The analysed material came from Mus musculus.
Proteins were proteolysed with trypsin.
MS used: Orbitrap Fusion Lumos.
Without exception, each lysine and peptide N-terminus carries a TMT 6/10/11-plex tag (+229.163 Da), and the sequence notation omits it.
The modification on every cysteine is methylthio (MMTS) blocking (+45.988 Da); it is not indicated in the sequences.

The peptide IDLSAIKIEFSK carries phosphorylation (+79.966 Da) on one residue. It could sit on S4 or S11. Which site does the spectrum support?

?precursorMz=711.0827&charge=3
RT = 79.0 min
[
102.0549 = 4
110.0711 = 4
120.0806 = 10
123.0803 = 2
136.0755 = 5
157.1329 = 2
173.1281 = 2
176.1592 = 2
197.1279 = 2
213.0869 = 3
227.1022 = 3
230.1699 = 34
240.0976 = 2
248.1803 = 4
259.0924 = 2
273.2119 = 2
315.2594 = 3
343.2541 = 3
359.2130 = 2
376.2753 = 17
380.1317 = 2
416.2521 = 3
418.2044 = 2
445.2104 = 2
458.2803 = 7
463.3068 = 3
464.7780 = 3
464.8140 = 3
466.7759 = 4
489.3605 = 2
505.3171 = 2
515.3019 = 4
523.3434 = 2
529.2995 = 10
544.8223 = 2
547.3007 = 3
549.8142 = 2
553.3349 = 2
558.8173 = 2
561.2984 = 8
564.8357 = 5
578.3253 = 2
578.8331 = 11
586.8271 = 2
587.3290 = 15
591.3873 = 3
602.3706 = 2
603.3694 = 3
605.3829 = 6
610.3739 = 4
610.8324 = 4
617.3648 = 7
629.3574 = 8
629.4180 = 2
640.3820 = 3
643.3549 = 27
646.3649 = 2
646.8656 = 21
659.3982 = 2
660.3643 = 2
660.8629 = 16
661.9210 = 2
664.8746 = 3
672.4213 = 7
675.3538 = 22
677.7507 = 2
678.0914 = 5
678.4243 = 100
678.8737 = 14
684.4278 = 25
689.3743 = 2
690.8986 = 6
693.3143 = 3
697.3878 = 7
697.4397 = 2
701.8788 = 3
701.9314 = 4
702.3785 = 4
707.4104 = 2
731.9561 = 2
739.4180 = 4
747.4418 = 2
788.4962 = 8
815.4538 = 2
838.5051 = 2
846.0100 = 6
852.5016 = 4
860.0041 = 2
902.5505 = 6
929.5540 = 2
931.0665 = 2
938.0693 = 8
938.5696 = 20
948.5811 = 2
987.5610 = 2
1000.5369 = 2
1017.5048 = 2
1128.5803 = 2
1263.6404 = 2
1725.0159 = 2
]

Fits S4, not S11: y6^2 at 605.3829, y4 at 739.4180 and y5 at 852.5016. So it is S4: IDLS[Phospho]AIKIEFSK.

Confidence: very high
Fragment ions: Imm-E (102.0549) | Imm-F (120.0806) | intact tag (230.1699) | a1 (315.2594) | b1 (343.2541) | y1 (376.2753) | b2 (458.2803) | y2 (463.3068) | b7-H3PO4^2 (591.3873) | y6^2 (605.3829) | y3 (610.3739) | y7^2 (661.9210) | prec-H3PO4^3 (678.4243) | y8^2 (697.4397) | y9-H3PO4^2 (731.9561) | y4 (739.4180) | y10-H3PO4^2 (788.4962) | y11-H3PO4^2 (846.0100) | y5 (852.5016)